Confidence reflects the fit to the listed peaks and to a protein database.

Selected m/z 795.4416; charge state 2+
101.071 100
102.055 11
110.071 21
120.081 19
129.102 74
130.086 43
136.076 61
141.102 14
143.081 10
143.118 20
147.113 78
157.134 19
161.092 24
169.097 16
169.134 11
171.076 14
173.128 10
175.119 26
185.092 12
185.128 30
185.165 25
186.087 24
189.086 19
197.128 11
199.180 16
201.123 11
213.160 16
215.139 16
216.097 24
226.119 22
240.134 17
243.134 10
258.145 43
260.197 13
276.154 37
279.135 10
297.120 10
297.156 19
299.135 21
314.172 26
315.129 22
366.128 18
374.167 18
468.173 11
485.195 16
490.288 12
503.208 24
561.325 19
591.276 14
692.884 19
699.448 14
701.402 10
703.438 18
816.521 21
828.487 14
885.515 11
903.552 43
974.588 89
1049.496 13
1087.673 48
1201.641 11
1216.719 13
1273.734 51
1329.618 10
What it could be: no peptide assigned

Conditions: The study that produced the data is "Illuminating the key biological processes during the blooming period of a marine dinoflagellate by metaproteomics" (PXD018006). Sample organism: Prorocentrum donghaiense. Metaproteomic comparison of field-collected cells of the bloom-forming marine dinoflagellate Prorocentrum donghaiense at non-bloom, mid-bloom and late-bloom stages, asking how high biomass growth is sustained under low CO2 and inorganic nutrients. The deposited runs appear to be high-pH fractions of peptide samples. Conditions of this sample: material: cells (field phytoplankton); setting: coastal sea, dinoflagellate bloom area; extract: tryptic peptides, high-pH reversed-phase fraction. Peptides were generated by digestion with trypsin. The peptide ions were fragmented by HCD; the mass spectrometer was Q Exactive HF.